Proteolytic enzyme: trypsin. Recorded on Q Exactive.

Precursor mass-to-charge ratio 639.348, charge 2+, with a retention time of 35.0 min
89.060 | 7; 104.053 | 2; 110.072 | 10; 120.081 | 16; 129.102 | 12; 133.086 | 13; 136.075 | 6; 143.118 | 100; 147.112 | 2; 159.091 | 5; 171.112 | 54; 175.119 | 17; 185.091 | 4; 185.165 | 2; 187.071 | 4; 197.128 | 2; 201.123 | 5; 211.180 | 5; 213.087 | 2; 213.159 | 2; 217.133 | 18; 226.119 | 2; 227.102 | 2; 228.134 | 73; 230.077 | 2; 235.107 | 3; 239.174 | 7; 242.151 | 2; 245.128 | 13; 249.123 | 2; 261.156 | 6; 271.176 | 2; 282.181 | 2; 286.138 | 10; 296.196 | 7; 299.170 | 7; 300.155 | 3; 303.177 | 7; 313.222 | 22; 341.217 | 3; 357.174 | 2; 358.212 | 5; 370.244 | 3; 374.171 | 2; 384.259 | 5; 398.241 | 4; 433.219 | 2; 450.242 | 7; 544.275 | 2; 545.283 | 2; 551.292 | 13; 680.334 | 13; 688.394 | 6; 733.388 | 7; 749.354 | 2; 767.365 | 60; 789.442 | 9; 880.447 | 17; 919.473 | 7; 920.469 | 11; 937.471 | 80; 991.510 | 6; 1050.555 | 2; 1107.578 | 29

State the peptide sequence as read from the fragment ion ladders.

The precursor at m/z 639.348, charge 2+, has a neutral mass of 1276.681 Da.

We read the y series from the C-terminus, starting from water plus a proton (19.018):
y1 175.119: +156.101 = R
y 303.177: +128.058 = maybe Q, or A + G; order not shown
y 450.242: +147.065 = F
y 551.292: +101.050 = T
y 680.334: +129.042 = E
y 767.365: +87.031 = S
y 880.447: +113.082 = L/I
y 937.471: +57.024 = G
y 1050.555: +113.084 = L/I
y 1107.578: +57.023 = G
The gap from the last y ion to the whole peptide (MH+) is 170.11, which corresponds to maybe A + V, or G + L/I; order not shown

b ions: N-terminus first, starting mass one proton (1.007):
b2 171.112: +170.105 = maybe A + V, or G + L/I; order not shown
b3 228.134: +57.022 = G
b4 341.217: +113.083 = L/I
b5 398.241: +57.024 = G

From these steps alone: [gap 170.105]GLGLSETF[gap 128.058]R. Each L may be isoleucine.

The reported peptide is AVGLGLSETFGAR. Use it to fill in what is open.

- AV: calculated 170.106, observed 170.105
- GA: calculated 128.059, observed 128.058
Peptide mass: 1276.678 Da (calculated).

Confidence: 0.99
Explained peaks: y1 +R at 175.119, y3 +GA at 303.177, y4 +F at 450.242, y5 +T at 551.292, y6 +E at 680.334, y7 +S at 767.365, y8 +L at 880.447, y9 +G at 937.471, y10 +L at 1050.555, y11 +G at 1107.578, b2 +AV at 171.112, b3 +G at 228.134, b4 +L at 341.217, b5 +G at 398.241, y4-17 at 433.219, y7-18 at 749.354, y11-18^2 at 545.283, a2 at 143.118, a4 at 313.222, a5 at 370.244, int. LS at 201.123, int. TF at 249.123, immonium F at 120.081